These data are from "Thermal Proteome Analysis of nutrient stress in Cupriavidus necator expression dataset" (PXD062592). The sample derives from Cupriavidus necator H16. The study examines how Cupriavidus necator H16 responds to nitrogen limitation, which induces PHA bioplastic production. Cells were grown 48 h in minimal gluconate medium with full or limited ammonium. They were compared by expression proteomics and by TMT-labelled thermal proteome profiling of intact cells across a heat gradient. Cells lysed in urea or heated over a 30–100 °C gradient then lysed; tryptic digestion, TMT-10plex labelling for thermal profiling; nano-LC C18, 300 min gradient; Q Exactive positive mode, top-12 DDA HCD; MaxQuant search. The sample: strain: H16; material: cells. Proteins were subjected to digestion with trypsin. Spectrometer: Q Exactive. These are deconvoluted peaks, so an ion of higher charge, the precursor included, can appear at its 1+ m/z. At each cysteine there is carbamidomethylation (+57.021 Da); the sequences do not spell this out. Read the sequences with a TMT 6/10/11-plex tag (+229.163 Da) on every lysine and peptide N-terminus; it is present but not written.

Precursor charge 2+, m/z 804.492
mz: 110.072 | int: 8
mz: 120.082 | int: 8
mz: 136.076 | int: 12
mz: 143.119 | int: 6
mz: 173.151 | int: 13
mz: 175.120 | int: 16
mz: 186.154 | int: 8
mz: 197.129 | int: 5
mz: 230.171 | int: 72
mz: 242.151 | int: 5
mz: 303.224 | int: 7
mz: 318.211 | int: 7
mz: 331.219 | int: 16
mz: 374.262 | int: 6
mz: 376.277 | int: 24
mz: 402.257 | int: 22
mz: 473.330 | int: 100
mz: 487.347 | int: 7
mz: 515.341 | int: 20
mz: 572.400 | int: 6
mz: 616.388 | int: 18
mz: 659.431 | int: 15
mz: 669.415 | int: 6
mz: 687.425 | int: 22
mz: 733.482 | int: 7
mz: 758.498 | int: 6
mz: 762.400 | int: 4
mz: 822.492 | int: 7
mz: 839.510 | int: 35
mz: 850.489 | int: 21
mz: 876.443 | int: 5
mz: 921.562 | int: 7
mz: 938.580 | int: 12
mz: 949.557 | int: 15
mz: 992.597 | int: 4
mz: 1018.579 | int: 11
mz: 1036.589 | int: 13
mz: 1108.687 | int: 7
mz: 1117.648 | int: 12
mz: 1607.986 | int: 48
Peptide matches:
#1 TALTAYVSVPK (high, 99%)
Mods: only the fixed ones
Molecular formula: C69[13C]8H128N14[15N]2O20
Calculated mass: 1606.9700 Da
Bonds covered: 10 of 10
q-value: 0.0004
Source protein: Nitrous-oxide reductase (nosZ, Q59105)
Residues: 328-338
Protein's organism: Cupriavidus necator
Observed mass: 1606.969 Da
Explained peaks: immonium Y 136.076; int(VP) 197.129; intact tag 230.171; a1 303.224; b1 331.219; a2 374.262; y1 376.277; b2 402.257; y2 473.330; a3 487.347; b3 515.341; y3 572.400; b4 616.388; y4 659.431; b5-H2O 669.415; b5 687.425; y5 758.498; a6 822.492; b6 850.489; y6 921.562; b7 949.557; y7 992.597; b8-H2O 1018.579; b8 1036.589; b9-H2O 1117.648; precursor 1607.986